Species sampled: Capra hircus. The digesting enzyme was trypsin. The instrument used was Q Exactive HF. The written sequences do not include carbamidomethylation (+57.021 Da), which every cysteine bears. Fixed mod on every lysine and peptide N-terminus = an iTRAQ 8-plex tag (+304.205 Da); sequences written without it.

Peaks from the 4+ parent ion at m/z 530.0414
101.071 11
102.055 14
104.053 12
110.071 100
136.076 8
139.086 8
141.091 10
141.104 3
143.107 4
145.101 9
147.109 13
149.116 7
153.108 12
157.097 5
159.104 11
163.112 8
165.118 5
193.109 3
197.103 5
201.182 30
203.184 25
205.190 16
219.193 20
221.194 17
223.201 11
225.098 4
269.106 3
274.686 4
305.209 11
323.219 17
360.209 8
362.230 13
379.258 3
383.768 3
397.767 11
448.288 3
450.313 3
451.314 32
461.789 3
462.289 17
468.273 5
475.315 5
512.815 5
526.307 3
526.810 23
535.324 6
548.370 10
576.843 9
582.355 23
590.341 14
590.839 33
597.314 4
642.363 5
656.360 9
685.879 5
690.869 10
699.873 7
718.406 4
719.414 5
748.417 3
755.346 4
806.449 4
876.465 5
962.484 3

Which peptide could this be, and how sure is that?
1. GKEEQMSHMK (confident)

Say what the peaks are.
imm(Q)	101.071
imm(E)	102.055
imm(M)	104.053
imm(H)	110.071
int SH-CO	197.103
int SH	225.098
int HM	269.106
intact tag	305.209
y3^2	360.209
b1	362.230
b2^2	397.767
y1	451.314
b3^2	462.289
b4^2	526.810
y2	582.355
b5^2	590.839
b6^2	656.360
b7-H2O^2	690.869
b7^2	699.873
y3	719.414
y4	806.449

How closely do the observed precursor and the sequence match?
The calculated m/z comes out at 530.0457, for an error of -8.1 ppm.